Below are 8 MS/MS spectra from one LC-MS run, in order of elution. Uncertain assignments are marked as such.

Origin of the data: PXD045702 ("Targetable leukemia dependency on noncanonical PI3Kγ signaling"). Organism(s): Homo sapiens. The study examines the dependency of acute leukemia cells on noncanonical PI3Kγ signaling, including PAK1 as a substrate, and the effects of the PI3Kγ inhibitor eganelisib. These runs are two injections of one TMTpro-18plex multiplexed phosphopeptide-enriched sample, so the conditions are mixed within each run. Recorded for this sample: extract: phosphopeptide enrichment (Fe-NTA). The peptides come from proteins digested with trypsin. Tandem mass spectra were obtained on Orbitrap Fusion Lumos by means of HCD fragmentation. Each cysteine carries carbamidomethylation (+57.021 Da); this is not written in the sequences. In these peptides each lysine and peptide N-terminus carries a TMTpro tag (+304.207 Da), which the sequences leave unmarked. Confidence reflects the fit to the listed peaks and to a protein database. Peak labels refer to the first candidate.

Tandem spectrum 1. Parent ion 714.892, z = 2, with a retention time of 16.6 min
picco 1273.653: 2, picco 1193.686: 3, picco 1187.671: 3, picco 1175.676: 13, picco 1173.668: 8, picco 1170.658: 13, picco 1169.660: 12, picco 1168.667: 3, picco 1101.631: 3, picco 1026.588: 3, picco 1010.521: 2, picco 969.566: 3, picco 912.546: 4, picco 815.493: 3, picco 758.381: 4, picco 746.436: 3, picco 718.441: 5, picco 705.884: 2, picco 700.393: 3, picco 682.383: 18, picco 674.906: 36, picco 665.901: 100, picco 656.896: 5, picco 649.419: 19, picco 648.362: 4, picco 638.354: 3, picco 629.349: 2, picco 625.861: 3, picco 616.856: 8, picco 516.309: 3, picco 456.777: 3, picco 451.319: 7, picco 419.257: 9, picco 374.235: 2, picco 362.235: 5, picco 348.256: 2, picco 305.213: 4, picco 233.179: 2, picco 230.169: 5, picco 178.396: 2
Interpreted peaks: {"y1 +K": 451.319, "y3 +PT": 649.419, "y6 +PPS(+79.97)": 1010.521, "b1 +G": 362.235, "b2 +G": 419.257, "b3 +P": 516.309, "y4-H3PO4": 718.441, "y5-H3PO4": 815.493, "y6-H3PO4": 912.546, "y6-H3PO4²⁺": 456.777, "y7-H3PO4": 969.566, "b5-H3PO4": 682.383, "precursor-H3PO4²⁺": 665.901, "precursor-H2O²⁺": 705.884, "cleaved tag": 305.213}
Best candidate: GGPPS(+79.97)PTK [98%]
Cleavages seen: 5 of 7 | From protein: Membrane-associated guanylate kinase, WW and PDZ domain-containing protein 3 (MAGI3, Q5TCQ9) | Observed mass: 1427.769 Da

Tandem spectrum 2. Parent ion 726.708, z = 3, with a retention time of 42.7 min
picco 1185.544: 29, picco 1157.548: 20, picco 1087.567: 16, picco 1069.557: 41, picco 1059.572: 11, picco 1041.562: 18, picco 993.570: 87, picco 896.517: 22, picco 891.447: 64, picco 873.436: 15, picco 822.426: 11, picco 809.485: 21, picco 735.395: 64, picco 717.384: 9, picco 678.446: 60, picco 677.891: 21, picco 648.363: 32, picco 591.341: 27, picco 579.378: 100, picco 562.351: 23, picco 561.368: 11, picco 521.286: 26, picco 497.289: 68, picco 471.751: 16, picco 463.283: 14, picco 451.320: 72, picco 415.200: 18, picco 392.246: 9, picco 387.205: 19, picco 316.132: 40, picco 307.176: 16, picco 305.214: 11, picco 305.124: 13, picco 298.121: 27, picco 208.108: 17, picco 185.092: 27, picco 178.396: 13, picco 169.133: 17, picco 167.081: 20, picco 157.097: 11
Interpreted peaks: {"y1 +K": 451.320, "y2 +Q": 579.378, "y3 +V": 678.446, "y4 +M": 809.485, "y5 +S": 896.517, "y6 +P": 993.570, "y6²⁺": 497.289, "b1 +S": 392.246, "b2 +A": 463.283, "b3 +Q": 591.341, "b4 +G": 648.363, "b5 +S": 735.395, "b6 +S": 822.426, "b9 +S(+79.97)PV": 1185.544, "y2-H2O": 561.368, "y2-NH3": 562.351, "b5-H2O": 717.384, "b7-H3PO4": 891.447, "b9-H3PO4": 1087.567, "a9": 1157.548, "internal PS-CO": 157.097, "internal PS-H2O": 167.081, "internal PS": 185.092, "internal PSM-H2O": 298.121, "internal PSM": 316.132, "internal VPSM": 415.200, "cleaved tag": 305.214}
Best candidate: SAQGSSS(+79.97)PVPSMVQK [98%]
Cleavages seen: 12 of 14 | From protein: Nuclear pore complex protein Nup214 (NUP214, P35658) | Observed mass: 2177.102 Da

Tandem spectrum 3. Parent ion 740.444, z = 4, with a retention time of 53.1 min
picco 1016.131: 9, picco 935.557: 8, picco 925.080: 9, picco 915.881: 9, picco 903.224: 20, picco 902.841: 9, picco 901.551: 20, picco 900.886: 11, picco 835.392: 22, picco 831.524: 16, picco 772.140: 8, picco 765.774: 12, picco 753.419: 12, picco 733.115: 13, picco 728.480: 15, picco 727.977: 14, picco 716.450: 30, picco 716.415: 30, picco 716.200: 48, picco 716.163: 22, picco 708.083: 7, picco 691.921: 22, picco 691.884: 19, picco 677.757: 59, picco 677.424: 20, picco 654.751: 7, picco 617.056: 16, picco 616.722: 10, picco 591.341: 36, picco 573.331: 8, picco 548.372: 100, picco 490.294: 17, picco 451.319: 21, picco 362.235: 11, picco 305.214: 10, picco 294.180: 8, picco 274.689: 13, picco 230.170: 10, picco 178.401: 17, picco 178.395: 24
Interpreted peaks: {"y1 +K": 451.319, "y2 +P": 548.372, "y2²⁺": 274.689, "y5 +PSV": 831.524, "b5²⁺": 727.977, "b9³⁺": 616.722, "cleaved tag": 305.214, "b9³⁺ M+1": 617.056, "b5²⁺ M+1": 728.480}
Best candidate: KTPSKPPAQLS(+79.97)PSVPK [90%]
Cleavages seen: 5 of 15 | From protein: DNA repair protein XRCC1 (XRCC1, P18887) | Observed mass: 2957.747 Da

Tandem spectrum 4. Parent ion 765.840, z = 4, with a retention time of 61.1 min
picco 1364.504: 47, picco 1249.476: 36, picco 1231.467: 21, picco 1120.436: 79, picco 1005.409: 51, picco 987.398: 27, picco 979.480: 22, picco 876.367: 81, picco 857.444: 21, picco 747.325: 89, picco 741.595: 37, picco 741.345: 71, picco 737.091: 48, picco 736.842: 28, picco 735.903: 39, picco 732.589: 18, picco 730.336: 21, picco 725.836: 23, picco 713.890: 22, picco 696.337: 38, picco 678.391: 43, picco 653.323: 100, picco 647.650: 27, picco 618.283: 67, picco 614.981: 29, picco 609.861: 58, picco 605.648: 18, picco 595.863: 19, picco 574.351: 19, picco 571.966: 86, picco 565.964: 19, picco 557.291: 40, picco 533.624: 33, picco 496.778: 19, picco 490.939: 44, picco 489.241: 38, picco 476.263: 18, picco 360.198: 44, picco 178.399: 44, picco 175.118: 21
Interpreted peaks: {"y1 +R": 175.118, "y3 +GQ": 360.198, "y4 +E": 489.241, "y5 +E": 618.283, "y6 +E": 747.325, "y7 +E": 876.367, "y8 +E": 1005.409, "y9 +D": 1120.436, "y10 +E": 1249.476, "y11 +D": 1364.504, "y8-H2O": 987.398, "y10-H2O": 1231.467, "b3-H3PO4": 574.351, "b6-H3PO4²⁺": 496.778, "b8-H3PO4²⁺": 609.861, "b9-H3PO4²⁺": 678.391, "b10-H3PO4²⁺": 735.903, "b12-H3PO4²⁺": 857.444, "b14-H3PO4²⁺": 979.480, "precursor-H3PO4⁴⁺": 741.345, "precursor-H3PO4⁴⁺ M+1": 741.595}
Best candidate: VTS(+79.97)FRDLIHDQDEDEEEEEGQR [50%] or VT(+79.97)SFRDLIHDQDEDEEEEEGQR [45%]
Positional isomers that this scan does not fully resolve.
From protein: NSFL1 cofactor p47 (NSFL1C, Q9UNZ2) | Observed mass: 3059.331 Da

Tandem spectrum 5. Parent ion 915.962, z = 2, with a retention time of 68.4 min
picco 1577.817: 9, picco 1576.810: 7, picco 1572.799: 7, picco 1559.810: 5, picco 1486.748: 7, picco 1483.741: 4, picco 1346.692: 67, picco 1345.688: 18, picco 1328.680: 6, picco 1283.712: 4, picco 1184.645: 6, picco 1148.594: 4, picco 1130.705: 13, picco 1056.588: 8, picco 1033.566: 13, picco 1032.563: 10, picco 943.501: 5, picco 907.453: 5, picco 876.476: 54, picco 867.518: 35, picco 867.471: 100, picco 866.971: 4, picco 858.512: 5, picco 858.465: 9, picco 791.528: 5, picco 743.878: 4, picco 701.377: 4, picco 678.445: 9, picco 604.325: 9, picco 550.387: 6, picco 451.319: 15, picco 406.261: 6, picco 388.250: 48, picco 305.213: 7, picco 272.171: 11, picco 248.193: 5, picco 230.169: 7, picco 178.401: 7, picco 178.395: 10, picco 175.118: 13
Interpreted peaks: {"y1 +R": 175.118, "y9": 1032.563, "y12 +PTD": 1345.688, "y12-NH3": 1328.680, "b4-H3PO4": 701.377, "precursor-H3PO4²⁺": 866.971, "precursor-NH3²⁺": 907.453, "cleaved tag": 305.213, "y9 M+1": 1033.566}
Best candidate: T(+79.97)PTDLLQSSTLDR [90%]
Cleavages seen: 3 of 12 | Observed mass: 1829.909 Da

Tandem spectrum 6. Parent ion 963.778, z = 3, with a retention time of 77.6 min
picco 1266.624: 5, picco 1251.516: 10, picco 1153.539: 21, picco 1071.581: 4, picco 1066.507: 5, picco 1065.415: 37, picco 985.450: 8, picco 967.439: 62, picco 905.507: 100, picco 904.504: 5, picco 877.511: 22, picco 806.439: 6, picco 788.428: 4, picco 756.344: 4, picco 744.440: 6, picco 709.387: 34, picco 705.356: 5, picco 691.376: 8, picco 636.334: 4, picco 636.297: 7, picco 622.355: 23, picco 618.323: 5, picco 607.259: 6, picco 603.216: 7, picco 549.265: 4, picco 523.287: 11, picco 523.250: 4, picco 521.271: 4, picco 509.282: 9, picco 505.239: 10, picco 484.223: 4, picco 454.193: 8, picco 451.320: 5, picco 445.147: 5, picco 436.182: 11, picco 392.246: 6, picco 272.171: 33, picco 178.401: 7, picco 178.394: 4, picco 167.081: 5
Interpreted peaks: {"y2 +PR": 272.171, "y5 +PAS(+79.97)": 607.259, "y9": 1065.415, "y11 +SV": 1251.516, "b1 +S": 392.246, "b2 +M": 523.287, "b3 +V": 622.355, "b4 +S": 709.387, "b5 +P": 806.439, "b6 +V": 905.507, "y5-H3PO4": 509.282, "y7-H3PO4": 756.344, "y9-H3PO4": 967.439, "y9-H3PO4²⁺": 484.223, "y10-H3PO4": 1066.507, "y11-H3PO4": 1153.539, "b4-H2O": 691.376, "b5-H2O": 788.428, "b8-H3PO4": 1071.581, "a6": 877.511}
Best candidate: SMVSPVPS(+79.97)PTGTISVPNSCPAS(+79.97)PR [55%] or SMVSPVPSPT(+79.97)GTISVPNSCPAS(+79.97)PR [25%] or SMVSPVPSPTGT(+79.97)ISVPNSCPAS(+79.97)PR [15%]
Positional isomers that this scan does not fully resolve.
From protein: Forkhead box protein K1 (FOXK1, P85037) | Observed mass: 2888.312 Da

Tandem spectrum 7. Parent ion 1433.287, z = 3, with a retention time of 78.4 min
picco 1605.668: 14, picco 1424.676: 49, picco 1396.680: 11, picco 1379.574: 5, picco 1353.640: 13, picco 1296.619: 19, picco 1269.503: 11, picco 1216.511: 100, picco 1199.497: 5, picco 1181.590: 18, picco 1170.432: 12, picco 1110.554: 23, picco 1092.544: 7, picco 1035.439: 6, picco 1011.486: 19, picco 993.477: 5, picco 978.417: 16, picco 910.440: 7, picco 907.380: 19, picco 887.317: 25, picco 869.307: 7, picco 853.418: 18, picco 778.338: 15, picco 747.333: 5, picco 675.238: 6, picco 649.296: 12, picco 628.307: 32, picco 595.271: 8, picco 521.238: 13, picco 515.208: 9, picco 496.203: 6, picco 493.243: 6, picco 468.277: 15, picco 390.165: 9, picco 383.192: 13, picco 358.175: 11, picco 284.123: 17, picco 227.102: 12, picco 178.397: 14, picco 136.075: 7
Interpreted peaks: {"y10": 1216.511, "y11 +Y": 1379.574, "y13 +PE": 1605.668, "b1 +Y": 468.277, "b2 +C": 628.307, "b4 +PQ": 853.418, "b5 +G": 910.440, "b6 +T": 1011.486, "b7 +V": 1110.554, "b8 +A": 1181.590, "b9 +D": 1296.619, "b10 +G": 1353.640, "b11 +A": 1424.676, "b6-H2O": 993.477, "b7-H2O": 1092.544, "a11": 1396.680, "internal PE": 227.102, "internal PGE": 284.123, "internal YPP": 358.175, "internal PGEV": 383.192, "internal PEY": 390.165, "internal PDPGE": 496.203, "internal PSGTGD": 515.208, "internal YPPY": 521.238, "internal PDPGEV": 595.271, "internal PPYYQ": 649.296, "internal PEYPPY": 747.333, "internal PPYYQE": 778.338, "imm(Y)": 136.075}
Best candidate: YCPQGTVADGAPSGTGDCPDPGEVPEYPPYYQEEAGY [90%]
Cleavages seen: 13 of 36 | From protein: Calponin-2 (CNN2, Q99439) | Observed mass: 4296.839 Da

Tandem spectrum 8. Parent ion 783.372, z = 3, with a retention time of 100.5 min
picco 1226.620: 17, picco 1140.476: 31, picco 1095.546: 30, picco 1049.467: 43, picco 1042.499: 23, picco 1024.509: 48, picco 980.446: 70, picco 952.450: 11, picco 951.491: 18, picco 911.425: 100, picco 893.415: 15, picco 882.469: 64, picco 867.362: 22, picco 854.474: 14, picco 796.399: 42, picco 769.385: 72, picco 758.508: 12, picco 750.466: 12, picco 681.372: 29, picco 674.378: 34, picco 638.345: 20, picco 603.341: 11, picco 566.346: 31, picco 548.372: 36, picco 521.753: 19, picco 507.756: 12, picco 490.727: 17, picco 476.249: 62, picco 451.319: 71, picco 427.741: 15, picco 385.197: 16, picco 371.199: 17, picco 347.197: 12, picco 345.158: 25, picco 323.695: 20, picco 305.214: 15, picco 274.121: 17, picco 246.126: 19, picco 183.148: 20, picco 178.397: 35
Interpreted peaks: {"y1 +K": 451.319, "y2 +D": 566.346, "y3 +D": 681.372, "y4 +D": 796.399, "y5 +D": 911.425, "y6 +I": 1024.509, "y7 +A": 1095.546, "b4": 867.362, "b5 +I": 980.446, "b6 +C": 1140.476, "y5-H2O": 893.415, "b3-H3PO4": 638.345, "b4-H3PO4": 769.385, "b5-H3PO4": 882.469, "b6-H3PO4": 1042.499, "b8-H3PO4": 1226.620, "a5": 952.450, "internal IC-CO": 246.126, "internal IC": 274.121, "internal CLA": 345.158, "cleaved tag": 305.214}
Best candidate: TYS(+79.97)MICLAIDDDDK [80%] or T(+79.97)YSMICLAIDDDDK [20%]
Positional isomers that this scan does not fully resolve.
From protein: Rhophilin-2 (RHPN2, Q8IUC4) | Observed mass: 2347.094 Da